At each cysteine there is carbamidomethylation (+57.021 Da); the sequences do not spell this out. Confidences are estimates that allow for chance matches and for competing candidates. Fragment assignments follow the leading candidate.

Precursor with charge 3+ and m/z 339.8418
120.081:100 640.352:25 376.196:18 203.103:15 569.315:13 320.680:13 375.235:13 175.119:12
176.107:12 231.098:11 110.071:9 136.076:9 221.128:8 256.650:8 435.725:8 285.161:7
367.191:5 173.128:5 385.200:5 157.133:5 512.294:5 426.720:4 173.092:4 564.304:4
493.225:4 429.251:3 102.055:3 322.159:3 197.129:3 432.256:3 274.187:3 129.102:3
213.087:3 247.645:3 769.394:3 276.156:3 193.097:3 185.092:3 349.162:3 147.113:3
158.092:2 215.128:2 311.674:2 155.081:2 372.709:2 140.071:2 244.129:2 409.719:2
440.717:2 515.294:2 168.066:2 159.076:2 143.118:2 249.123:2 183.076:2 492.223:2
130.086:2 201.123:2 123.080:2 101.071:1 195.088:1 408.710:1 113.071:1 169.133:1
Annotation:
175.12 y1
274.19 y2
375.24 y3
512.29 y4
256.65 y4++
569.32 y5
285.16 y5++
640.35 y6
320.68 y6++
769.39 y7
385.20 y7++
435.73 y8++
249.12 b2
158.09 y1-NH3
247.65 y4-H2O++
276.16 y5-H2O++
311.67 y6-H2O++
376.20 y7-H2O++
426.72 y8-H2O++
221.13 a2
173.13 TV-CO internal
195.09 GH internal
201.12 TV internal
203.10 TE-CO internal
213.09 TE-H2O internal
231.10 TE internal
102.06 imm. E
110.07 imm. H
120.08 imm. F
Sequence: FTEAGHTVR 99%
PTMs: none | Elemental formula: C44H68N14O14 | Mass error: -0.4 ppm | Matched intensity: 75% | Cleavages seen: 8 of 8 | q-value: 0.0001 | Taxon: Streptomyces albidoflavus | Observed mass: 1016.504 Da | Order not fixed by the main ion series: none

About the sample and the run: The digestion used trypsin. Recorded with HCD fragmentation (instrument: Orbitrap Exploris 480).